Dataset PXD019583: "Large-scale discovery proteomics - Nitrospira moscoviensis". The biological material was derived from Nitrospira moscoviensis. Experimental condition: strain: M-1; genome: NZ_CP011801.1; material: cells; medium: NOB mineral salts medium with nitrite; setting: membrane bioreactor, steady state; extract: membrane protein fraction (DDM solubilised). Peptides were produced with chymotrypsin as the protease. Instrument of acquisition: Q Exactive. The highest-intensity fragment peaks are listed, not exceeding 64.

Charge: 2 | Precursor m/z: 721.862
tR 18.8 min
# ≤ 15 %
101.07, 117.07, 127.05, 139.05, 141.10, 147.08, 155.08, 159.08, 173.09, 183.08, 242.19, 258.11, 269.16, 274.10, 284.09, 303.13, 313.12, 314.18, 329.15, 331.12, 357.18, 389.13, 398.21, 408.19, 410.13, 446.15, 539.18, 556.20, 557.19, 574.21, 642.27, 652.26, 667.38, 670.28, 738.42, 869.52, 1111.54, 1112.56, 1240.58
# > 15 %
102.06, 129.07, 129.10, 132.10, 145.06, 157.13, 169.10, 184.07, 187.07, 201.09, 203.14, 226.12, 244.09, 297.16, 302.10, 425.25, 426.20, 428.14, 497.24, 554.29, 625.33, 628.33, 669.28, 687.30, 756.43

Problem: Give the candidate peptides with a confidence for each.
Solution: GSGEDQLKPAGAEAL, 99%

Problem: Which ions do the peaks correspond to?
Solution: Imm-Q = 101.07; Imm-E = 102.06; a2 = 117.07; b2-H2O = 127.05; y1 = 132.10; b2 = 145.06; b3-H2O = 184.07; y2 = 203.14; internal PAG = 226.12; internal GAE = 258.11; internal SGE = 274.10; internal GED-H2O = 284.09; internal PAGA = 297.16; internal GED = 302.10; a4 = 303.13; b4-H2O = 313.12; internal AGAE = 329.15; b4 = 331.12; internal DQL = 357.18; internal SGED = 389.13; internal PAGAE = 426.20; b5-H2O = 428.14; b5 = 446.15; internal PAGAEA = 497.24; b6-H2O = 556.20; b6-NH3 = 557.19; b6 = 574.21; y7 = 628.33; b7-H2O = 669.28; b7 = 687.30; y8-H2O = 738.42; y8 = 756.43; b12 = 1111.54; b13 = 1240.58

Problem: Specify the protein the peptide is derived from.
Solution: Putative Outer membrane protein, OmpA/MotB family (NITMOv2_0198, A0A0K2G6R5), residues 309 to 323.